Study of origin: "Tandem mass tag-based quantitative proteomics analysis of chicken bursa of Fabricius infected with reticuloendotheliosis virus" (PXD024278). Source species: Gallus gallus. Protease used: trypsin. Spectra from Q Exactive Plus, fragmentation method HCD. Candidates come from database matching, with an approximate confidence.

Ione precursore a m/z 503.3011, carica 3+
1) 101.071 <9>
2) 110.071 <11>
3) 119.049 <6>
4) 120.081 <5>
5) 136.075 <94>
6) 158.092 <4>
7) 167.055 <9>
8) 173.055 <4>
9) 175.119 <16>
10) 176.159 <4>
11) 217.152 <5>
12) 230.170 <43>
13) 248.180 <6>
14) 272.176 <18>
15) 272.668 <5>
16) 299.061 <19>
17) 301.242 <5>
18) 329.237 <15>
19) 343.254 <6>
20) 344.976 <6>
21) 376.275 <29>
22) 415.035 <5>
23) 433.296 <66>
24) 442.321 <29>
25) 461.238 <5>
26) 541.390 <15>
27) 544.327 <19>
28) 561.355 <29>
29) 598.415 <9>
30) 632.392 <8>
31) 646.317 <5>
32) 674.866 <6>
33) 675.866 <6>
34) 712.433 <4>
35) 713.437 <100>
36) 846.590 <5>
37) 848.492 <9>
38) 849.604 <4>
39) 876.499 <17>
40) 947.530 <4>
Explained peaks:
y1: 376.275
y2: 433.296
y2 2+: 217.152
y3: 561.355
y4: 632.392
b1: 329.237
b2: 442.321
b3: 541.390
b4: 598.415
b5: 713.437
b6: 876.499
b7: 947.530
y3-NH3: 544.327
y3-NH3 2+: 272.668
a1: 301.242
int(GD): 173.055
imm(Q): 101.071
imm(Y): 136.075
cleaved tag: 230.170
Proposed sequence: (tmt)-VLVGDYAQGK(tmt) [99%]
Modifications: a TMT 6/10/11-plex tag on the N-terminus and a TMT 6/10/11-plex tag on K10; Formula: C63[13C]8H116N14[15N]2O19; Precursor error: +0.2 ppm; Cleavages seen: 9 of 9; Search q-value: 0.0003; Stretches of unproven order: none